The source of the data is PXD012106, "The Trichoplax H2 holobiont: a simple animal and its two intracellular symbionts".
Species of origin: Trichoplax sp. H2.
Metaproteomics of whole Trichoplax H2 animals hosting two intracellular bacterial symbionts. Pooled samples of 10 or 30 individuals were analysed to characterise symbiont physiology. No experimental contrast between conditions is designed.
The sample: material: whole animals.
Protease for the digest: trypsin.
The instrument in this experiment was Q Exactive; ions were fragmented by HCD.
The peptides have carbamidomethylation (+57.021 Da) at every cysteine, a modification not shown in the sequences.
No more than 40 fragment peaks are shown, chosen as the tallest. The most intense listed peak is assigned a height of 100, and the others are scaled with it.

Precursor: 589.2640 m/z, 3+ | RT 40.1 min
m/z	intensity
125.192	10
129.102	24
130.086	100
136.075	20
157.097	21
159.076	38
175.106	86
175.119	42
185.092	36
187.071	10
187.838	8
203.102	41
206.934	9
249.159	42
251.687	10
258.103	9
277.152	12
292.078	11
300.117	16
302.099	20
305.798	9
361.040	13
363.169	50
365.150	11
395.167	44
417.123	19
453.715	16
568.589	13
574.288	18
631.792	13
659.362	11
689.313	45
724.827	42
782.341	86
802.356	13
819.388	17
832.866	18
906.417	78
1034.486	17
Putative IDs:
#1 TTDADDLQSCQNNKR 99%
Elemental formula: C67H112N24O30S
Error: +0.3 ppm
Intensity explained: 62%
Bond coverage: 11 of 14
Order not shown by the fragments: Q11-K14
Assigned peaks: 175.119 -> y1 | 659.362 -> y5 | 819.388 -> y6 | 906.417 -> y7 | 453.715 -> y7^2 | 1034.486 -> y8 | 574.288 -> y9^2 | 631.792 -> y10^2 | 689.313 -> y11^2 | 724.827 -> y12^2 | 782.341 -> y13^2 | 832.866 -> y14^2 | 203.102 -> b2 | 802.356 -> y6-17 | 185.092 -> b2-18 | 300.117 -> b3-18 | 175.106 -> a2 | 159.076 -> int. DA-28 | 187.071 -> int. DA | 302.099 -> int. DAD | 417.123 -> int. DADD